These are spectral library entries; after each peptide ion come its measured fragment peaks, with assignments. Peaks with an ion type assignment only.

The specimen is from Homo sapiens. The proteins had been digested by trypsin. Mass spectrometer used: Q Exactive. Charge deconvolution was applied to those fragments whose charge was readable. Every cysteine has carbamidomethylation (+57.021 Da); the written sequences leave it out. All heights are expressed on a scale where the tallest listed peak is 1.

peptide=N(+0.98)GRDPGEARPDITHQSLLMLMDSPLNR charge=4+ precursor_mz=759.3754
<pre>
101.071,0.092 <immonium Q>;
104.053,0.071 <immonium M>;
110.072,0.199 <immonium H>;
175.119,0.111 <y1>;
187.144,0.046 <IT-28 internal>;
201.123,0.062 <SL internal>;
215.140,0.064 <IT internal>;
217.136,0.110 <LM-28 internal>;
245.130,0.049 <LM internal>;
285.156,0.043 <y5-17^2>;
326.169,0.036 <PDI internal>;
444.183,0.249 <b4>;
482.274,0.039 <y4-17>;
499.301,0.119 <y4>;
586.332,0.522 <y5>;
701.358,0.297 <y6>;
727.304,0.117 <b7>;
832.397,0.532 <y7>;
945.480,0.445 <y8>;
1076.524,0.371 <y9>;
1166.515,0.132 <b11>;
1189.613,0.117 <y10>;
1302.682,0.051 <y11>;
1380.650,0.213 <b13>;
1389.720,0.038 <y12>;
1617.778,0.153 <a15>;
1645.767,0.526 <b15>;
1714.787,0.955 <b16-18>;
1732.799,1.000 <b16>;
1817.889,0.290 <a17>;
1827.871,0.699 <b17-18>;
1845.883,0.404 <b17>;
1930.976,0.080 <a18>;
1958.969,0.464 <b18>;
2062.004,0.037 <a19>;
2090.000,0.080 <b19>
</pre>
Chance of being right: 90%
Alternative assignments: NGR(+0.98)DPGEARPDITHQSLLMLMDSPLNR, 5%